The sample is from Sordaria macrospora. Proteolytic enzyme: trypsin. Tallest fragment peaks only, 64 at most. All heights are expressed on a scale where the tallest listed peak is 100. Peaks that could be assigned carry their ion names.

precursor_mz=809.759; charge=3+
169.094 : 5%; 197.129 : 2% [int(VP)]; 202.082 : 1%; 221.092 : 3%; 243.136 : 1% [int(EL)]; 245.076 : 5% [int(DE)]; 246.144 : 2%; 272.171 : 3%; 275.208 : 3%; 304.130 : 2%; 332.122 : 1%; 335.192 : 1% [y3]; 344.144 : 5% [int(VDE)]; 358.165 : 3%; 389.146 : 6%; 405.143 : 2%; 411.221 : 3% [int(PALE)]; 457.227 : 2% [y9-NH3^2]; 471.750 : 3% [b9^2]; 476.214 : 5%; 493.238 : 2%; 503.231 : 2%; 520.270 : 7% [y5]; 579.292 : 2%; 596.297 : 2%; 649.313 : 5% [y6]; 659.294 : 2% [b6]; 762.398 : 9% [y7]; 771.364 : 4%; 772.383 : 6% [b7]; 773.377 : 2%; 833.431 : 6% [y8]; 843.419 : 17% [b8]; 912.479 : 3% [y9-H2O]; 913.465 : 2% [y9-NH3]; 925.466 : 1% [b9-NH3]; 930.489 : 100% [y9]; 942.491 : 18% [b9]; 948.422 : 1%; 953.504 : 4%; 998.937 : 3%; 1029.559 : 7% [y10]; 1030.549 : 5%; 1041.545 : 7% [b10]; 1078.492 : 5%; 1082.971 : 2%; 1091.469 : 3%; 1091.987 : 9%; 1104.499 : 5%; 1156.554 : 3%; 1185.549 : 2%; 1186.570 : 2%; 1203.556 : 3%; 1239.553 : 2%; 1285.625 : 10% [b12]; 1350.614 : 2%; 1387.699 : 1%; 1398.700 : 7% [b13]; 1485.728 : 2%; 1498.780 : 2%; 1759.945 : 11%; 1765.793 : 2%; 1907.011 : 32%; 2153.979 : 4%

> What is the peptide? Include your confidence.
1. NKADTELAVVDELVPALEGQTSK: 99%

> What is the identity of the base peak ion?
You are looking at y9 at m/z 930.489, which corresponds to the last 9 residues (PALEGQTSK), charge 1+.

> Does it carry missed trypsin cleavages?
Yes, 1; the enzyme did not cut after K2.

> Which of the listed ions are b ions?
b6, b7, b8, b9, b10, b12 and b13.